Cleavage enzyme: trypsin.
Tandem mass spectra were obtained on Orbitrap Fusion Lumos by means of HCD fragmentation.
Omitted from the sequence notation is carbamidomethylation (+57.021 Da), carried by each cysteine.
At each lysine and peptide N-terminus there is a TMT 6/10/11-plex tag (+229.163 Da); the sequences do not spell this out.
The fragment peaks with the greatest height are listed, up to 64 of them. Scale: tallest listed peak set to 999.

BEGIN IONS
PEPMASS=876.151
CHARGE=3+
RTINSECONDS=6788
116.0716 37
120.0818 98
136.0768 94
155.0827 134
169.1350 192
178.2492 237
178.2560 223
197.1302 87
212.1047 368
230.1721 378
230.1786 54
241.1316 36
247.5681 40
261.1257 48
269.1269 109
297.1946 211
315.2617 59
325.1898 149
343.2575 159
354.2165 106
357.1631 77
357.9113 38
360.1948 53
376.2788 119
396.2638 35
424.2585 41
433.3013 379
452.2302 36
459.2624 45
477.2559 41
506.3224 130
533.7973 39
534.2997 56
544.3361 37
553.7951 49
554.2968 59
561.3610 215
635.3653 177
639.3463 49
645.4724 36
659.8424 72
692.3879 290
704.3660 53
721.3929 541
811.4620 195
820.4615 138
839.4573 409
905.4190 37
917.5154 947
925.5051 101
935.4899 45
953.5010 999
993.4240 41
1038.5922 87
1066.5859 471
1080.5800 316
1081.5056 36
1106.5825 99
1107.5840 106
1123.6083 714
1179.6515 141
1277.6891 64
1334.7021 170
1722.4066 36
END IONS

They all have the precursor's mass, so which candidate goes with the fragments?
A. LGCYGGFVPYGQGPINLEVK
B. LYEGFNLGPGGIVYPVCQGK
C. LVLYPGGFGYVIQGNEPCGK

Candidate B.

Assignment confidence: high
Matched peaks:
* 376.2788 = y1
* 433.3013 = y2
* 561.3610 = y3
* 721.3929 = y4
* 820.4615 = y5
* 917.5154 = y6
* 459.2624 = y6^2
* 1080.5800 = y7
* 1179.6515 = y8
* 343.2575 = b1
* 506.3224 = b2
* 635.3653 = b3
* 692.3879 = b4
* 839.4573 = b5
* 953.5010 = b6
* 1066.5859 = b7
* 1123.6083 = b8
* 1277.6891 = b10
* 1334.7021 = b11
* 544.3361 = y3-17
* 704.3660 = y4-17
* 935.4899 = b6-18
* 1106.5825 = b8-17
* 315.2617 = a1
* 811.4620 = a5
* 925.5051 = a6
* 1038.5922 = a7
* 155.0827 = internal GP
* 169.1350 = internal PV-28
* 197.1302 = internal PV
* 212.1047 = internal GPG
* 261.1257 = internal YP
* 269.1269 = internal GPGG
* 325.1898 = internal LGPG
* 357.1631 = internal PVC
* 360.1948 = internal VYP
* 424.2585 = internal PGGIV
* 120.0818 = imm(F)
* 136.0768 = imm(Y)
* 230.1721 = tag ion
* 1107.5840 = b8-17 13C